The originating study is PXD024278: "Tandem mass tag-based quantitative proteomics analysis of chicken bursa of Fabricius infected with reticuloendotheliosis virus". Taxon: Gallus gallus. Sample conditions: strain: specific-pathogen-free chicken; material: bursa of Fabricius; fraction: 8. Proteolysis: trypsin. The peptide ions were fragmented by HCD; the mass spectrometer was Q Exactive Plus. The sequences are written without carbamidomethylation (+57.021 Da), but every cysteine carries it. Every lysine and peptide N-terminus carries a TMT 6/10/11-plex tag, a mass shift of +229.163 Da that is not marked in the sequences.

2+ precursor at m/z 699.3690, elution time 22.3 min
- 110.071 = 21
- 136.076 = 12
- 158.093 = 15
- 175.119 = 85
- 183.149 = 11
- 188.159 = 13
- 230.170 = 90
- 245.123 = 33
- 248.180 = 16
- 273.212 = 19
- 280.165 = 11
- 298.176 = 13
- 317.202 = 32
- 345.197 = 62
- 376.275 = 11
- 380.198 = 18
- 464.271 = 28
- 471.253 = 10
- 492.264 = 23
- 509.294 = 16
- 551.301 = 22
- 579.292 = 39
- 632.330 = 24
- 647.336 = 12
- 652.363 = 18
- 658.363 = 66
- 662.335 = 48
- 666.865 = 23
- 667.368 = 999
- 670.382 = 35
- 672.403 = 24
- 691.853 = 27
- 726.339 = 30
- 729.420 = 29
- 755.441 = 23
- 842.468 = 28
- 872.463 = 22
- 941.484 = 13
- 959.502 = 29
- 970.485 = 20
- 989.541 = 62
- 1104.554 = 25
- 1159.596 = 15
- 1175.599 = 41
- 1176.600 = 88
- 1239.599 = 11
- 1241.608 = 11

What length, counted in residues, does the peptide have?
10 amino acid residues.

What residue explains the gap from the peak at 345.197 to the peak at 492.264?
The gap equals 147.067 and corresponds to phenylalanine (F), which has a residue mass of 147.068.

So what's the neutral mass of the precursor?
The value is 1396.723 Da, the product of (m/z − 1.00728) and 2.

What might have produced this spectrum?
#1 DFSM(ox)PLSISR [0.99]

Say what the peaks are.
{"y1 +R": 175.12, "y6": 672.40, "b1 +D": 345.20, "b2 +F": 492.26, "b3 +S": 579.29, "b4 +M(ox)": 726.34, "y1-17": 158.09, "y2-17": 245.12, "y7-64": 755.44, "y8-64": 842.47, "y9-64": 989.54, "b4-64": 662.34, "b7-64": 959.50, "a1": 317.20, "a2": 464.27, "a3": 551.30, "precursor-64^2": 667.37, "tag ion": 230.17}

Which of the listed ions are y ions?
y1 and y6.

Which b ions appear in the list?
b1, b2, b3 and b4.

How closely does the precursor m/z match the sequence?
We calculate m/z 699.3684, so the error is +0.8 ppm.